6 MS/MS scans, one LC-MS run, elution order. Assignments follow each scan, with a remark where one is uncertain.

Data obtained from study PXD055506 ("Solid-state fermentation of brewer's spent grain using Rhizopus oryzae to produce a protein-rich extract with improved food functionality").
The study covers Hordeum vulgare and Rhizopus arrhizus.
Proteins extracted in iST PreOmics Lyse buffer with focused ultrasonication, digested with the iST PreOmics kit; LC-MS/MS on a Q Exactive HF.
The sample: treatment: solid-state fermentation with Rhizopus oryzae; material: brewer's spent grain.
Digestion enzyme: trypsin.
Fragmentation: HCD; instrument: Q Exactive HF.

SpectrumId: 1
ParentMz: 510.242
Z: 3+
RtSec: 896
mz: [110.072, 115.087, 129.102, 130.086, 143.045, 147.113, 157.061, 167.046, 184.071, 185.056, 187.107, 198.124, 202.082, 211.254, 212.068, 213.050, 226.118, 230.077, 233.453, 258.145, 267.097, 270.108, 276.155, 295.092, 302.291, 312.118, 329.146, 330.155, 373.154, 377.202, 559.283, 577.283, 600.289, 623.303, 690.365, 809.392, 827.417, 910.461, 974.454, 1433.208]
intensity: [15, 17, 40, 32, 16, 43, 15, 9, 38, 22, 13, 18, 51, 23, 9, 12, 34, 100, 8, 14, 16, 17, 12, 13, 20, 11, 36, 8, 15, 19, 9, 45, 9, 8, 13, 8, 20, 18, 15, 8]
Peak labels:
147.113,y1
276.155,y2
377.202,y3
577.283,y5
690.365,y6
827.417,y7
974.454,y8
600.289,y10^2
230.077,b2
329.146,b3
129.102,y1-18
130.086,y1-17
258.145,y2-18
910.461,y8-64
212.068,b2-18
213.050,b2-17
312.118,b3-17
202.082,a2
198.124,internal PQ-28
226.118,internal PQ
373.154,internal PQM(ox)
110.072,Imm-H
Leading candidate: NDVPQM(ox)HIAETEK via the M+1 peak
Confidence: firm, 99%
Explained intensity: 69%
Cleavages seen: 9 of 12
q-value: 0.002

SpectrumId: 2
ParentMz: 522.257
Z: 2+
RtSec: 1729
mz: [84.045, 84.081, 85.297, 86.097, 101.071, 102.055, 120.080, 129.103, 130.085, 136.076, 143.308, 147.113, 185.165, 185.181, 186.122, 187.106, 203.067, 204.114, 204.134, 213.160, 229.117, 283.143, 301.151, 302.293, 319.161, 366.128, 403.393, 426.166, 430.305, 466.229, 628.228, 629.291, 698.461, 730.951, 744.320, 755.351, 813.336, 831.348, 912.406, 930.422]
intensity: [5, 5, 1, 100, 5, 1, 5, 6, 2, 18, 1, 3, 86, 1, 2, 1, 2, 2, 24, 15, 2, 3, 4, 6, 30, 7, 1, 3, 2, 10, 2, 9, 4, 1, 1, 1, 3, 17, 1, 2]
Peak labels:
147.113,y1
204.134,y2
319.161,y3
466.229,y4
629.291,y5
744.320,y6
831.348,y7
930.422,y8
213.160,b2
129.103,y1-18
130.085,y1-17
186.122,y2-18
187.106,y2-17
301.151,y3-18
813.336,y7-18
912.406,y8-18
185.165,a2
203.067,internal SD
366.128,internal SDY
426.166,internal DYF
84.081,Imm-K-17
86.097,Imm-L/I
120.080,Imm-F
136.076,Imm-Y
Leading candidate: LVSDYFN(deam)GK
Confidence: firm, 99%
Explained intensity: 90%
Cleavages seen: 8 of 8
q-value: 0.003

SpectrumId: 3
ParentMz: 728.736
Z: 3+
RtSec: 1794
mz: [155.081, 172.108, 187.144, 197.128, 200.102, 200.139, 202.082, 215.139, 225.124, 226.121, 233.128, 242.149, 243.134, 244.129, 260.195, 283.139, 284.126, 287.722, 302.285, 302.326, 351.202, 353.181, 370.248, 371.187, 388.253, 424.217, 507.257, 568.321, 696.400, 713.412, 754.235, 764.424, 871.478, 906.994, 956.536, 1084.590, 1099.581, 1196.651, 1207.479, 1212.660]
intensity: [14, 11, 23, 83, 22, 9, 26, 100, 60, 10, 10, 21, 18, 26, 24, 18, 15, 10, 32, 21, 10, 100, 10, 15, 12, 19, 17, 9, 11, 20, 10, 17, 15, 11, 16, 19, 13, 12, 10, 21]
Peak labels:
260.195,y2
388.253,y3
713.412,y6
956.536,y8
1084.590,y9
1212.660,y10
243.134,b2
371.187,b3
696.400,y6-17
225.124,b2-18
353.181,b3-18
424.217,b4-18
215.139,a2
172.108,internal QA-28
197.128,internal PV
200.102,internal QA
202.082,internal SN
242.149,internal LQ
Leading candidate: ELQATLSNIQQSRPVEQLK via the M+2 peak
Confidence: fair, 80%
Runners-up: ELQATLSN(deam)IQQSRPVEQLK via the M+1 peak [speculative, 5%]
The 1 Da shift has two readings: isotope or deamidation.

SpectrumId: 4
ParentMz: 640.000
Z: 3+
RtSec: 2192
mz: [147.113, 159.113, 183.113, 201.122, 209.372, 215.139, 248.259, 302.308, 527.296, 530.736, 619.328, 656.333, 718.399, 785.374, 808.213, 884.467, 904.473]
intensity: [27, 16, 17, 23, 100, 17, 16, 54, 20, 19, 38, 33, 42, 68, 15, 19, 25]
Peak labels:
147.113,y1
619.328,y5
718.399,y6
527.296,b4
656.333,b5
785.374,b6
183.113,internal VT-18
201.122,internal VT
Leading candidate: RLEQEEVESVVTEIEK via the M+1 peak
Confidence: good, 90%
Explained intensity: 49%
Cleavages seen: 6 of 15
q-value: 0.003

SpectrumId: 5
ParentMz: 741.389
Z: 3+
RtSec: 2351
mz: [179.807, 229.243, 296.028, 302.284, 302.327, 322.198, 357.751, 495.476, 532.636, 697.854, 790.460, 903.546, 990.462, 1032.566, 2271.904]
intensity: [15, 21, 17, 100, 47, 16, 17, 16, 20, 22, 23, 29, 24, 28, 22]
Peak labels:
990.462,y9
790.460,b6
903.546,b7
Leading candidate: FLRPYLLEAQTDIDAQAEK via the M+1 peak
Confidence: tentative, 60%

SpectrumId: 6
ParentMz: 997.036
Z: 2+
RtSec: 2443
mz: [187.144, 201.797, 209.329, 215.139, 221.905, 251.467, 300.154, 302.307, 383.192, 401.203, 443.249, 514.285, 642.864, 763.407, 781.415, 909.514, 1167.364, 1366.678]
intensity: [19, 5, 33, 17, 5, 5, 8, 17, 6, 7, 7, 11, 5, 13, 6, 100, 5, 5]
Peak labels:
909.514,y8
215.139,b2
443.249,b4
514.285,b5
187.144,a2
300.154,internal LDA
Leading candidate: TLLDAIDNIDPPTRPVDK
Confidence: good, 90%
Explained intensity: 59%
Cleavages seen: 4 of 17
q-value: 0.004